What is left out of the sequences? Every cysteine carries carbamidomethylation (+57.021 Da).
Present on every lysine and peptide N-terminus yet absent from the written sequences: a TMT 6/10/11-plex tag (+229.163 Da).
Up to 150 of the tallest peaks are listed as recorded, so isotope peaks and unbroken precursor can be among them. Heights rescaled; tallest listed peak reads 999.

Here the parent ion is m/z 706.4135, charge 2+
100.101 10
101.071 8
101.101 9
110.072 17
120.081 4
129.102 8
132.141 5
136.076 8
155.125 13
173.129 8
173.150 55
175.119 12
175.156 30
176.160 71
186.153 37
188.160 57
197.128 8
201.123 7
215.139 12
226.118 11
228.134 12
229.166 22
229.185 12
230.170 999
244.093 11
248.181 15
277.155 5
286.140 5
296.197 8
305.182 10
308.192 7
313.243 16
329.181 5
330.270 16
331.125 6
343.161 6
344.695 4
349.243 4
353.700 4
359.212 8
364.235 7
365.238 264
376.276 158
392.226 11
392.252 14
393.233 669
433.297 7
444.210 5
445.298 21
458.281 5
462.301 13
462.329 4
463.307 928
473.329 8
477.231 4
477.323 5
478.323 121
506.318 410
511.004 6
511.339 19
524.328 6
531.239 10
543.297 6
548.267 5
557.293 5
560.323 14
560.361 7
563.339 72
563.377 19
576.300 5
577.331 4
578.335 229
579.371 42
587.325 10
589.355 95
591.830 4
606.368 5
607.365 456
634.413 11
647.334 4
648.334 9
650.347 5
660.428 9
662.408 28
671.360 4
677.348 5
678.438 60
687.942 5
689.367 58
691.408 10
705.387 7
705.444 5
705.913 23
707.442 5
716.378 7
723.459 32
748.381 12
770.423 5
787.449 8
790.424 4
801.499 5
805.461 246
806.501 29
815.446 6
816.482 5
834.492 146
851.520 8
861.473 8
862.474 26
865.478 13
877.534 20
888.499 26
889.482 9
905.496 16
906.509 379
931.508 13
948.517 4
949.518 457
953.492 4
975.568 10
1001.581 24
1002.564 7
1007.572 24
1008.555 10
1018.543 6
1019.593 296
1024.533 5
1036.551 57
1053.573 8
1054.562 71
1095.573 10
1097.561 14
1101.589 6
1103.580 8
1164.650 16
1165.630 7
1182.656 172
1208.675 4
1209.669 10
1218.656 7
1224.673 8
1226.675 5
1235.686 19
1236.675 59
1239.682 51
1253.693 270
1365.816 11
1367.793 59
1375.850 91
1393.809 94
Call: YLTVQDSK
Confidence: firm
Modifications: only the fixed ones; Theoretical neutral mass: 1410.8124 Da; Error: +0.0 ppm; Explained intensity: 75%; Cleavages seen: 7 of 7; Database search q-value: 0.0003; Protein match: Acetyl-coenzyme A carboxylase carboxyl transferase subunit beta (accD, Q99TG2); Protein positions: 14-21; Organism: Staphylococcus aureus; Observed mass: 1410.812 Da; Residues the ladder does not order: none
Annotated peaks:
- 376.276: y1
- 463.307: y2
- 578.335: y3
- 353.700: y4^2
- 805.461: y5
- 906.509: y6
- 1019.593: y7
- 393.233: b1
- 506.318: b2
- 607.365: b3
- 834.492: b5
- 949.518: b6
- 1036.551: b7
- 445.298: y2-H2O
- 560.323: y3-H2O
- 689.367: y4-NH3
- 344.695: y4-H2O^2
- 787.449: y5-H2O
- 888.499: y6-H2O
- 889.482: y6-NH3
- 1001.581: y7-H2O
- 1002.564: y7-NH3
- 589.355: b3-H2O
- 816.482: b5-H2O
- 931.508: b6-H2O
- 1018.543: b7-H2O
- 365.238: a1
- 478.323: a2
- 579.371: a3
- 806.501: a5
- 1008.555: a7
- 173.129: internal-TV-CO
- 197.128: internal-LT-H2O
- 201.123: internal-TV
- 215.139: internal-LT
- 228.134: internal-VQ
- 244.093: internal-QD
- 329.181: internal-TVQ
- 331.125: internal-QDS
- 343.161: internal-VQD
- 444.210: internal-TVQD
- 101.071: immonium Q
- 136.076: immonium Y
- 230.170: cleaved tag

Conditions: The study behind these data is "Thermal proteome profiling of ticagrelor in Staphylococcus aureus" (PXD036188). Sample from Staphylococcus aureus. Sample details: tmt mix: ticagrelor doses and temperatures (2D thermal proteome profiling). Protease for the digest: trypsin. Instrument for these spectra: Q Exactive.